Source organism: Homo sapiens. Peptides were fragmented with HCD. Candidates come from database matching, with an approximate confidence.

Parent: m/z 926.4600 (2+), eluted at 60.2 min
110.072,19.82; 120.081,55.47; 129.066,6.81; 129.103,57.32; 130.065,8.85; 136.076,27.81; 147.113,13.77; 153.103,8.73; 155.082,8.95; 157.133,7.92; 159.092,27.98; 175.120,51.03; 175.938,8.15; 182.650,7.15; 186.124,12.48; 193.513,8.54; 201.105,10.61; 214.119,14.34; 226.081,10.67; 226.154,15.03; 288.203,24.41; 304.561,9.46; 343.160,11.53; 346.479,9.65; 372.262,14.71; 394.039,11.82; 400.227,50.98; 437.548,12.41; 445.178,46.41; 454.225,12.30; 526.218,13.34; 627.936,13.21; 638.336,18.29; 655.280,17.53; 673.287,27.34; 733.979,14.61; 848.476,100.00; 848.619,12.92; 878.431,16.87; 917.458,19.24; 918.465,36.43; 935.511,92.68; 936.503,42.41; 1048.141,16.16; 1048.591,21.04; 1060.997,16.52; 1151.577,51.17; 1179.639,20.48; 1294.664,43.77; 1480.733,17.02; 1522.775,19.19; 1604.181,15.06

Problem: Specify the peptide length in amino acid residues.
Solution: Its length is 16 residues.

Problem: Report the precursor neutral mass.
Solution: 1850.905 Da, calculated as (m/z − 1.00728) × 2.

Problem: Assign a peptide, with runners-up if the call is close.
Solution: PMTDLDMLSPIHTPQR
Probability: 0.99
Other candidates: none

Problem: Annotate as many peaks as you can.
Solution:
* 110.072 = imm(H)
* 175.120 = y1
* 201.105 = a2
* 400.227 = y3
* 445.178 = b4
* 638.336 = y5
* 655.280 = b6-H2O
* 673.287 = b6
* 848.476 = y7
* 917.458 = prec-H2O^2
* 935.511 = y8
* 1048.591 = y9
* 1179.639 = y10
* 1294.664 = y11
* 1522.775 = y13